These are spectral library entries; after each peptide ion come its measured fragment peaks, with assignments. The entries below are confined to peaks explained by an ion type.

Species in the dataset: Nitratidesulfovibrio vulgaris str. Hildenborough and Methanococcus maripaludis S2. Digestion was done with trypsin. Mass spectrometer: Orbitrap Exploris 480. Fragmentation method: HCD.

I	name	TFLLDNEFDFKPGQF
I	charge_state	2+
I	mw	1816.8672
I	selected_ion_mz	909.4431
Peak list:
> m=101.071 h=8 (Imm-Q)
> m=102.055 h=9 (Imm-E)
> m=120.081 h=34 (Imm-F)
> m=186.089 h=9 (int. GQ)
> m=199.181 h=32 (int. LL-CO)
> m=201.124 h=13 (int. LD-CO)
> m=221.129 h=57 (a2)
> m=227.176 h=19 (int. LL)
> m=229.120 h=8 (int. LD)
> m=249.124 h=100 (b2)
> m=261.162 h=7 (int. FL)
> m=276.173 h=9 (int. FK)
> m=283.140 h=16 (int. PGQ)
> m=342.205 h=8 (int. LLD)
> m=362.209 h=56 (b3)
> m=448.221 h=59 (y4)
> m=576.316 h=34 (y5)
> m=687.341 h=8 (b6-NH3)
> m=723.382 h=32 (y6)
> m=833.406 h=10 (b7)
> m=838.413 h=25 (y7)
> m=985.482 h=39 (y8)
> m=1228.558 h=19 (y10)
> m=1343.586 h=40 (y11)
> m=1456.676 h=20 (y12)
Posterior probability: 99%

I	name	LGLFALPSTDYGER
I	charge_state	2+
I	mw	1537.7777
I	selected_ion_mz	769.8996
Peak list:
> m=102.055 h=2 (Imm-E)
> m=120.081 h=8 (Imm-F)
> m=136.076 h=5 (Imm-Y)
> m=171.113 h=3 (b2)
> m=175.119 h=4 (y1)
> m=185.129 h=2 (int. AL)
> m=191.119 h=2 (int. FA-CO)
> m=219.113 h=7 (int. FA)
> m=284.197 h=8 (b3)
> m=318.182 h=7 (int. GLF)
> m=332.198 h=4 (int. LFA)
> m=389.219 h=13 (int. GLFA)
> m=403.272 h=3 (a4)
> m=431.271 h=2 (b4)
> m=462.706 h=4 (y8++)
> m=474.309 h=12 (a5)
> m=502.304 h=13 (b5)
> m=524.247 h=9 (y4)
> m=827.360 h=3 (y7)
> m=924.409 h=100 (y8)
> m=1037.492 h=18 (y9)
> m=1108.528 h=18 (y10)
> m=1178.618 h=2 (b11)
> m=1255.597 h=7 (y11)
Posterior probability: 99%

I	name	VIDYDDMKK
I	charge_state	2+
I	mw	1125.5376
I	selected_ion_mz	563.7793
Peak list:
> m=129.103 h=15 (y1-H2O)
> m=130.086 h=8 (y1-NH3)
> m=147.113 h=16 (y1)
> m=185.166 h=100 (a2)
> m=213.160 h=29 (b2)
> m=275.212 h=5 (y2)
> m=328.190 h=5 (b3)
> m=394.125 h=2 (int. DYD)
> m=406.253 h=6 (y3)
> m=457.697 h=2 (y7++)
> m=509.152 h=7 (int. DYDD)
> m=514.244 h=4 (y8++)
> m=521.278 h=5 (y4)
> m=636.305 h=5 (y5)
> m=799.372 h=13 (y6)
> m=896.382 h=2 (y7-H2O)
> m=914.397 h=58 (y7)
> m=1027.475 h=14 (y8)
Posterior probability: 99%